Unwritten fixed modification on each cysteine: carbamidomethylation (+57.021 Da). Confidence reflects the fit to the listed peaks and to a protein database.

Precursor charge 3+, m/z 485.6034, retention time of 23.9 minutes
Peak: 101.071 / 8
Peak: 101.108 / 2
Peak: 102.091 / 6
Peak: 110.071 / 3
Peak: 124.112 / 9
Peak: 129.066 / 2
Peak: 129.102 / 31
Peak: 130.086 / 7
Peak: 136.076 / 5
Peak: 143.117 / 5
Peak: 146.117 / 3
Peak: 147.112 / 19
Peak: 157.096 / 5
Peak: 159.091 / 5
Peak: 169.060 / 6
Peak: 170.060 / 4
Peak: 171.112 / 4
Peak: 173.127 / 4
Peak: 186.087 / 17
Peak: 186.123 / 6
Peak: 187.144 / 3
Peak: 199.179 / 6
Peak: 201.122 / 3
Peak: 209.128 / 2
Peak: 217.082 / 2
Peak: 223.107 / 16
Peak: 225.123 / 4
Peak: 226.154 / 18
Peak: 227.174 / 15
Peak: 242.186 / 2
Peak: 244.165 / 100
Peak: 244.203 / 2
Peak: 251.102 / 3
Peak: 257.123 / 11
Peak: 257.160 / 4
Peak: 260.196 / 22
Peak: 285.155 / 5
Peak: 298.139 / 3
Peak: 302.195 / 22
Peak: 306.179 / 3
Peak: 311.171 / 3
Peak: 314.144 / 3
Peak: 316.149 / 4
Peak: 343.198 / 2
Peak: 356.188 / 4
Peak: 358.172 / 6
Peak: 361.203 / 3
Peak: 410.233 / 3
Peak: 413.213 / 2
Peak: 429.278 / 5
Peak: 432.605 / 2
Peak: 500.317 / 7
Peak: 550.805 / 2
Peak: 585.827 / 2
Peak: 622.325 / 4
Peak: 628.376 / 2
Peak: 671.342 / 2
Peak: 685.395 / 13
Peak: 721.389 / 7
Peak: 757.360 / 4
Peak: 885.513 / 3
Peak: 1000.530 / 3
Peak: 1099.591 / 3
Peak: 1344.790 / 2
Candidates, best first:
#1 VGQAVDTVGQAGKPK - 99%
Modifications: none
Theoretical neutral mass: 1453.7889 Da
Precursor mass error: -0.4 ppm
Explained intensity: 64%
Bond coverage: 12 of 14
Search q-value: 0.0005
From protein: 26S proteasome regulatory subunit RPN1 (DASC09_015400, A0AAV5QI99)
Annotation: 147.11 -> y1 | 244.17 -> y2 | 429.28 -> y4 | 500.32 -> y5 | 628.38 -> y6 | 685.40 -> y7 | 343.20 -> y7^2 | 885.51 -> y9 | 1000.53 -> y10 | 1099.59 -> y11 | 585.83 -> y12^2 | 157.10 -> b2 | 285.16 -> b3 | 356.19 -> b4 | 671.34 -> b7 | 130.09 -> y1-NH3 | 226.15 -> y2-H2O | 306.18 -> y6-NH3^2 | 129.10 -> a2 | 257.16 -> a3 | 129.07 -> int. AG | 143.12 -> int. AV-CO | 171.11 -> int. AV | 173.13 -> int. TV-CO | 186.09 -> int. GQ | 186.12 -> int. GK | 201.12 -> int. TV | 217.08 -> int. DT | 257.12 -> int. GQA | 298.14 -> int. VDT-H2O | 314.14 -> int. GQAG | 316.15 -> int. VDT | 101.07 -> imm Q | 101.11 -> imm K

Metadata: Species: Saccharomycopsis capsularis. Cells scraped from plates, lysed and digested with LysC/trypsin using Preomics iST kit, with or without iST column fractionation; C18 nanoLC (60 or 180 min gradient) on Q Exactive, data-dependent top-12 HCD. Digestion protease: trypsin. The instrument was Q Exactive, and the fragmentation method was HCD.